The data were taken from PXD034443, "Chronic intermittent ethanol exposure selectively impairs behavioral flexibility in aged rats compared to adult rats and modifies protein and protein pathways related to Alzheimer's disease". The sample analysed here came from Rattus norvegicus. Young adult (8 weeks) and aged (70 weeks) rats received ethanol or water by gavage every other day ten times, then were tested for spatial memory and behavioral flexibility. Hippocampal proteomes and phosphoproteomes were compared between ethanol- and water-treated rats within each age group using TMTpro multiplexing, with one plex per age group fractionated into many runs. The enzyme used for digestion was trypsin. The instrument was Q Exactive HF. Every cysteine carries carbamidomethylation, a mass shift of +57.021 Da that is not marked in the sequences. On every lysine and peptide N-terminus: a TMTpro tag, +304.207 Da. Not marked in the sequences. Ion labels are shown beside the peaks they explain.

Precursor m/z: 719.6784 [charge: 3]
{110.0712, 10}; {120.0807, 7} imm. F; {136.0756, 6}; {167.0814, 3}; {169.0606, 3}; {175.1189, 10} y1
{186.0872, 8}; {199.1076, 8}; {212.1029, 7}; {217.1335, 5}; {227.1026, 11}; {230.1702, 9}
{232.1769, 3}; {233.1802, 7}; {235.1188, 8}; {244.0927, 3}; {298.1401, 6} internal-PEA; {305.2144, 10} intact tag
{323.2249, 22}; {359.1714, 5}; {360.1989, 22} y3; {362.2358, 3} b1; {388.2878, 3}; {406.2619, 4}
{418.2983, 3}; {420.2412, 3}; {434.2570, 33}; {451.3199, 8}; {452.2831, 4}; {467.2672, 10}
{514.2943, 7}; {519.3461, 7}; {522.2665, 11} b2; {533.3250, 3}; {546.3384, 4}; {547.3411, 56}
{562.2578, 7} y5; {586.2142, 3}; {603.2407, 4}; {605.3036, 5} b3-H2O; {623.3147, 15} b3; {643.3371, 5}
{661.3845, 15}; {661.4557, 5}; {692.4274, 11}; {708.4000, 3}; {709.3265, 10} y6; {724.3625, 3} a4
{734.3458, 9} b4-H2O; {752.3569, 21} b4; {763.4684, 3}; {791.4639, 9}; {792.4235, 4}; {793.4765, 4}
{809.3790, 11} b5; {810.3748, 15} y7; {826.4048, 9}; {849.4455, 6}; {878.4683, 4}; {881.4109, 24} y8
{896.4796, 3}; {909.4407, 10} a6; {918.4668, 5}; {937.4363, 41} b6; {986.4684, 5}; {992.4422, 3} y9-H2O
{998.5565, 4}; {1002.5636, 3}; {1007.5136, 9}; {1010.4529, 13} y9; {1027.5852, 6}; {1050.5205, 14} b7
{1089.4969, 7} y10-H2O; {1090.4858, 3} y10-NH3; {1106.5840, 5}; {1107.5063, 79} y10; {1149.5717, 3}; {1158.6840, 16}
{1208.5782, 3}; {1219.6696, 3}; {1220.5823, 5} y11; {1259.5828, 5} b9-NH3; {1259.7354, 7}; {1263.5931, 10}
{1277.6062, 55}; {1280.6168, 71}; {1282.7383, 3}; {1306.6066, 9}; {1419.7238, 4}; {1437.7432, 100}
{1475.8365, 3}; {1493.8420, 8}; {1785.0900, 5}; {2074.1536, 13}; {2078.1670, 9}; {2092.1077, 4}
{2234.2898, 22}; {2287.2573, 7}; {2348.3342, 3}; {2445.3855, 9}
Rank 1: GCTEGQLPEATFSDGQR
Match probability: 99%
Other possibilities: none found
Calculated mass: 2156.0129 Da | Matched intensity: 33% | Cleavages seen: 14 of 16 | Precursor neutral mass: 2156.013 Da | Order taken from the database: S13-D14, G15-Q16